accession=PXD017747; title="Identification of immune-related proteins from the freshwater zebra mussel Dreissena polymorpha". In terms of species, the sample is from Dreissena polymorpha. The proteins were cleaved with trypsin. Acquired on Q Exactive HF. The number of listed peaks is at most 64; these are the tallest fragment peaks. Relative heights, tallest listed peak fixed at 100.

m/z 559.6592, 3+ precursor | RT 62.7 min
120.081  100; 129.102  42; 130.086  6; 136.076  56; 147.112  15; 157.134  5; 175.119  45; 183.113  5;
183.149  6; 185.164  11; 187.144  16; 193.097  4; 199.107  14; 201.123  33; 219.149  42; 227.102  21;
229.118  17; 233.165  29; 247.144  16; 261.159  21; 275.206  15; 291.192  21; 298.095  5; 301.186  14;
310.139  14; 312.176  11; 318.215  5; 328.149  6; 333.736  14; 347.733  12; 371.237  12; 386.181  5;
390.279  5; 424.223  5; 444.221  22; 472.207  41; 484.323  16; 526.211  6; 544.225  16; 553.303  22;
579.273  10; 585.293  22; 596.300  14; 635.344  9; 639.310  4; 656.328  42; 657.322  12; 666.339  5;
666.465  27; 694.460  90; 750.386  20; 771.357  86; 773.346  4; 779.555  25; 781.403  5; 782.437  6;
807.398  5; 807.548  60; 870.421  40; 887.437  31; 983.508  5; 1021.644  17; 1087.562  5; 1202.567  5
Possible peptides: {"ITRLPLLVDAIC(cam)HR": "very high"}
Modifications: carbamidomethylation on C12
Formula: C74H129N23O19S
Precursor mass error: +0.1 ppm
Matched intensity: 44%
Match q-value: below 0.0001
Precursor neutral mass: 1675.956 Da
Order not shown by the fragments: T2-R3
Marked peaks: y(1) at 175.119, a(2) at 187.144, b(5)++ at 291.192, internal C(cam)H at 298.095, y(2) at 312.176, b(6)++ at 347.733, b(3) at 371.237, y(6)++ at 386.181, y(3) at 472.207, b(4) at 484.323, y(4) at 585.293, y(5)-NH3 at 639.310, y(5) at 656.328, a(6) at 666.465, b(6) at 694.460, y(6) at 771.357, y(13)++ at 782.437, b(7) at 807.548, y(7) at 870.421, y(8) at 983.508, b(9) at 1021.644